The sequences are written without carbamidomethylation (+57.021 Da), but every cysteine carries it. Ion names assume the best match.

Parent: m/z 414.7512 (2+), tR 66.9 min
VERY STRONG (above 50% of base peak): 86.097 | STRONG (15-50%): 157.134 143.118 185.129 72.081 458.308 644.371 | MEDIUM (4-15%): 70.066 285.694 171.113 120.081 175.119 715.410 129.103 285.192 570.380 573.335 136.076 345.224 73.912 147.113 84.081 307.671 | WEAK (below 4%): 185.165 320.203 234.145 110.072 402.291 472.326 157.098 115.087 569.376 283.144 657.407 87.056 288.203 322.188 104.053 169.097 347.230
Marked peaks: 86.097: immonium L/I; 143.118: int LG-CO; 157.134: a2; 171.113: int LG; 175.119: y1; 185.129: b2; 288.203: y2; 345.224: y3; 458.308: y4; 573.335: y5; 644.371: y6; 715.410: y7
Best candidate: LAADLGLR, probability 99%
Modified residues: none
Molecular formula: C36H65N11O11
Monoisotopic mass: 827.4865 Da
Mass error: +1.6 ppm
Explained intensity: 65%
Bond coverage: 7 of 7
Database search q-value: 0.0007
Residues whose order the peaks leave open: none

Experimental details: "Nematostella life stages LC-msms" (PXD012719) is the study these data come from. Taxon: Nematostella vectensis. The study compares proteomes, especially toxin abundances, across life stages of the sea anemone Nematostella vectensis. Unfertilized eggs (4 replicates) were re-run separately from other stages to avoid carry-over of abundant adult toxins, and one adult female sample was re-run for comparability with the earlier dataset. The peptides result from digestion with trypsin. Acquisition details: instrument Q Exactive, fragmentation HCD.